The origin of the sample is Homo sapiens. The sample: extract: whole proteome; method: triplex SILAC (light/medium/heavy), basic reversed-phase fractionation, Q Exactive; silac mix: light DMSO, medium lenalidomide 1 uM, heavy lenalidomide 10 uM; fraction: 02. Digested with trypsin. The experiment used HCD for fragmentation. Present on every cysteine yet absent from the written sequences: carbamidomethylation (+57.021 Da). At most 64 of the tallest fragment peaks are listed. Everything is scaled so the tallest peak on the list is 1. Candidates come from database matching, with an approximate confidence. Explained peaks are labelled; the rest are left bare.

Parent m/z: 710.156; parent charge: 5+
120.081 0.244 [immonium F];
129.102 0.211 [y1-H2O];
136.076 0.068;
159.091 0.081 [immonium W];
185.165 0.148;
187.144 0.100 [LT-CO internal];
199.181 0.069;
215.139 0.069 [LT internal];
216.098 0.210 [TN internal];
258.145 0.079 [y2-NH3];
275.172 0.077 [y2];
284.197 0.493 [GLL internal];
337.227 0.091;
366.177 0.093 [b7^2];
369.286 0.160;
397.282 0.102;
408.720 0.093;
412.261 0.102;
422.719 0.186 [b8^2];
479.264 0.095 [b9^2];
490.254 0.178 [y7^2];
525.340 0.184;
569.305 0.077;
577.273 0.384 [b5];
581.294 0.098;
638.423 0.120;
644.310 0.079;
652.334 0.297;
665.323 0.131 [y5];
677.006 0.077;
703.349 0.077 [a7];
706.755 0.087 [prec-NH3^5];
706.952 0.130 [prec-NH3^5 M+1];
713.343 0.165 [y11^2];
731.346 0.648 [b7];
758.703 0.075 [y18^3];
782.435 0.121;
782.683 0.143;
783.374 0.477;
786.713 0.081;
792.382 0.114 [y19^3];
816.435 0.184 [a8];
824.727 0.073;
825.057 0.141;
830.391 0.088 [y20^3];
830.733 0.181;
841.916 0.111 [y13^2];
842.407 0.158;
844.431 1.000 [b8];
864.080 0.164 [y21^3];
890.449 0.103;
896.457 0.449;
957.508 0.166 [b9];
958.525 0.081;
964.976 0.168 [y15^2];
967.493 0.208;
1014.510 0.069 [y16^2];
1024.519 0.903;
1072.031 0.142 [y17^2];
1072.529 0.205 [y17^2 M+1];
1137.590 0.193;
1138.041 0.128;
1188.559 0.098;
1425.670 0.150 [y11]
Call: AFRSDPGLLTNTMDVFVKEPSFDWKNFEQK, probability 99%
Modified residues: none
Formula: C162H240N40O48S
Backbone bonds with an ion: 15 of 29
Species: Homo sapiens
Order taken from the database: A1-D5, P6-G7, F16-V17, K18-E19, P20-D23, W24-K25, N26-E28, Q29-K30